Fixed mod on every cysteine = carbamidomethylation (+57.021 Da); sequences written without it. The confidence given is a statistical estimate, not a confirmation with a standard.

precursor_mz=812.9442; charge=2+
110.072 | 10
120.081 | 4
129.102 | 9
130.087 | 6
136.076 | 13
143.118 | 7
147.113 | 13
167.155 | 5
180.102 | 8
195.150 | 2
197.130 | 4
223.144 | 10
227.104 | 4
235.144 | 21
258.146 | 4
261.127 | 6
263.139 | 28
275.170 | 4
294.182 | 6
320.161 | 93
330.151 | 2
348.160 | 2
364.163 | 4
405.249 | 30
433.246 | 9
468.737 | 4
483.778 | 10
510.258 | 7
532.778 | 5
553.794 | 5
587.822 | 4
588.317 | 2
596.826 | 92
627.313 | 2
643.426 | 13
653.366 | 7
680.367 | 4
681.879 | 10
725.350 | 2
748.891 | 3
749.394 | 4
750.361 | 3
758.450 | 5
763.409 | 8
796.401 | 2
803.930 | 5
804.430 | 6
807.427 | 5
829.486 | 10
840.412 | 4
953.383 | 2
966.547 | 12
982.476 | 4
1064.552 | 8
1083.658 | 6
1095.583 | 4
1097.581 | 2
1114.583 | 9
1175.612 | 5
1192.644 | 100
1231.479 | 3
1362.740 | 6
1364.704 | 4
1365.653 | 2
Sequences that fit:
* VYGIPEHADNLRLK | 99%
Modifications: none
Elemental formula: C73H117N21O21
Calculated mass: 1623.8733 Da
Precursor mass error: +0.3 ppm
Cleavages seen: 10 of 13
Protein: Neutral alpha-glucosidase AB (GANAB, Q14697)
Position in protein: 256-269
Species: Homo sapiens
Precursor neutral mass: 1623.874 Da
Peak assignments: 1192.644 is y10 | 320.161 is b3 | 596.826 is y10 2+ | 405.249 is a4 | 263.139 is b2 | 235.144 is a2 | 136.076 is imm. Y | 643.426 is y5 | 147.113 is y1 | 966.547 is y8 | 829.486 is y7 | 483.778 is y8 2+ | 681.879 is y12 2+ | 110.072 is imm. H | 129.102 is y1-H2O | 433.246 is b4 | 763.409 is y13 2+ | 653.366 is y11 2+ | 130.087 is y1-NH3 | 1362.740 is y12 | 804.430 is precursor-NH3 2+ | 758.450 is y6 | 1175.612 is y10-NH3 | 1095.583 is y9 | 587.822 is y10-H2O 2+ | 227.104 is internal-PE | 364.163 is internal-PEH | 796.401 is b7 | 588.317 is y10-NH3 2+

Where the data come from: Taxonomy: Homo sapiens. Sample details: method: Q Exactive, LC-MS/MS. Fragmentation method: HCD.